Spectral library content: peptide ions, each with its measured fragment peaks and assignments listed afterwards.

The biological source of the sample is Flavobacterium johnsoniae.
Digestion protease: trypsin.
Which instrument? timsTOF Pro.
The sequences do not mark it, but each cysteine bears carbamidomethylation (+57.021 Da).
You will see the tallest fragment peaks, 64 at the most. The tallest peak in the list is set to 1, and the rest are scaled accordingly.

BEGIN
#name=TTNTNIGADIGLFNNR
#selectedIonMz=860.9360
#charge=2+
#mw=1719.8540
MZ | RA | Ion
1720.857 | 0.92 | parent
1702.841 | 0.64 | 
1592.748 | 0.20 | 
1518.762 | 0.18 | y(14)
1406.658 | 0.15 | 
1405.652 | 0.09 | 
1389.647 | 0.11 | 
1304.679 | 0.11 | y(12) isotope
1303.671 | 0.07 | y(12)
1259.590 | 0.20 | 
1189.629 | 0.19 | y(11)
1188.547 | 0.13 | 
1171.590 | 0.08 | b(12)
1087.502 | 0.29 | 
1076.545 | 1.00 | y(10)
1021.512 | 0.07 | 
1019.525 | 0.08 | y(9)
1000.480 | 0.18 | 
997.430 | 0.09 | 
984.464 | 0.15 | b(10)-17
948.484 | 0.29 | y(8)
873.434 | 0.07 | 
871.432 | 0.16 | 
852.388 | 0.06 | 
843.432 | 0.10 | 
833.461 | 0.26 | y(7)
773.383 | 0.05 | b(8)
756.351 | 0.11 | b(8)-17
751.366 | 0.05 | y(14)-17^2
724.362 | 0.47 | 
721.316 | 0.05 | 
720.376 | 0.50 | y(6)
703.325 | 0.07 | 
702.337 | 0.09 | b(7)
685.314 | 0.16 | b(7)-17
668.286 | 0.06 | 
667.341 | 0.06 | 
663.354 | 0.13 | y(5)
645.319 | 0.65 | b(6)
634.300 | 0.16 | 
628.292 | 0.21 | b(6)-17
627.306 | 0.20 | b(6)-18
617.324 | 0.06 | a(6)
616.289 | 0.06 | 
610.282 | 0.05 | 
600.296 | 0.06 | 
592.270 | 0.06 | 
550.274 | 0.36 | y(4)
533.244 | 0.27 | y(4)-17
532.235 | 0.09 | b(5)
515.212 | 0.05 | b(5)-17
514.223 | 0.15 | b(5)-18
505.249 | 0.06 | 
504.272 | 0.15 | 
487.253 | 0.05 | 
487.217 | 0.05 | 
443.226 | 0.05 | internal NTNI
434.214 | 0.08 | 
418.193 | 0.14 | b(4)
403.200 | 0.21 | y(3)
376.220 | 0.09 | 
330.145 | 0.06 | 
315.147 | 0.14 | 
289.162 | 0.06 | y(2)
END
Assignment confidence: 0.99